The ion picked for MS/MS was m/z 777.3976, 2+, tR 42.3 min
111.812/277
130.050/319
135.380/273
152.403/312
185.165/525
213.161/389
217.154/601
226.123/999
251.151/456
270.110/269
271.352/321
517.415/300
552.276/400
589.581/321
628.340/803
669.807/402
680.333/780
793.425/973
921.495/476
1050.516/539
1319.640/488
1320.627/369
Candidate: LHTEAQIQEEGTVV (0.99)
Mods: none
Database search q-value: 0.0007
Order taken from the database: L1-H2, T3-A5, E10-T12
Annotated peaks: 217.154 [y2], 251.151 [b2], 552.276 [b5], 680.333 [b6], 793.425 [b7], 921.495 [b8], 1050.516 [b9], 1319.640 [b12-18], 1320.627 [b12-17]

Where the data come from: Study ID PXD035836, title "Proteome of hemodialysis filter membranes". Sample from Homo sapiens. Sample details: material: hemodialysis membrane eluate; clinical group: end stage renal disease; treatment: hemodialysis; extract: chaotropic buffer elution; time: day 9; method: Orbitrap Exploris 480 with FAIMS. Enzyme used for proteolysis: trypsin. Frag. method: HCD.